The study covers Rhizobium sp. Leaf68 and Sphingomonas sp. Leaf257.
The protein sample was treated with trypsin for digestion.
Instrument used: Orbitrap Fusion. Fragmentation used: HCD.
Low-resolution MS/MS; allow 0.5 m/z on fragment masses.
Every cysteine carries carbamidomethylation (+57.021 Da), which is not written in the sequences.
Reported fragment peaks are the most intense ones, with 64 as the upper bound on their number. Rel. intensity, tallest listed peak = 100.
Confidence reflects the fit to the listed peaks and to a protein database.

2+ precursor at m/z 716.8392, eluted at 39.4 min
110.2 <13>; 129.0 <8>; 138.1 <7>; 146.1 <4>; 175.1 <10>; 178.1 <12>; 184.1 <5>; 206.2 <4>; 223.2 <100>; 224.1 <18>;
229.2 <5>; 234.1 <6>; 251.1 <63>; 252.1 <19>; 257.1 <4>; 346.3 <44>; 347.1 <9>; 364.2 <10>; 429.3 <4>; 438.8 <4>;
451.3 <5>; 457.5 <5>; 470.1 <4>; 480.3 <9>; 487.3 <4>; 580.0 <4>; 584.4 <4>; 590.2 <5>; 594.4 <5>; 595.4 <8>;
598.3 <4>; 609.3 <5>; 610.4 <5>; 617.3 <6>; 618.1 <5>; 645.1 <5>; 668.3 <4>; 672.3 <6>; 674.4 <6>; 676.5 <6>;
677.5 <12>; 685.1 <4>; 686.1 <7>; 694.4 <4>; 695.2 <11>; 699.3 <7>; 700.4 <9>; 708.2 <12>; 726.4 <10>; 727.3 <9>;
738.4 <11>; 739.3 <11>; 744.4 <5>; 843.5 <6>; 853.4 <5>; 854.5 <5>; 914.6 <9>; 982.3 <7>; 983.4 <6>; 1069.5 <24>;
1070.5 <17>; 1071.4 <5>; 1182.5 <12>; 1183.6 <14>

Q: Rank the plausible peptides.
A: HILSEDEESFAR
Posterior probability: 99%
Lower-ranked matches: none

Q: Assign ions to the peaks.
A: y1 = 175.1; a2 = 223.2; y2-NH3 = 229.2; b2 = 251.1; b3-H2O = 346.3; b3 = 364.2; b4 = 451.3; y4 = 480.3; y5 = 609.3; prec-H2O++ = 708.2; y6 = 738.4; y7 = 853.4; y8 = 982.3; y9 = 1069.5; y9 isotope = 1070.5; y10 = 1182.5

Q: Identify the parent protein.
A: Pseudouridine synthase (HKX05_08500, A0A147IWI5, Sphingomonas sanguinis), residues 84 to 95; the same sequence is also encoded elsewhere (other genes: 2).

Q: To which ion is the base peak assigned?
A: m/z 223.2 represents a2, namely the first 2 residues (HI), charge 1+, minus CO.

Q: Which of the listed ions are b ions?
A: b2, b3 and b4.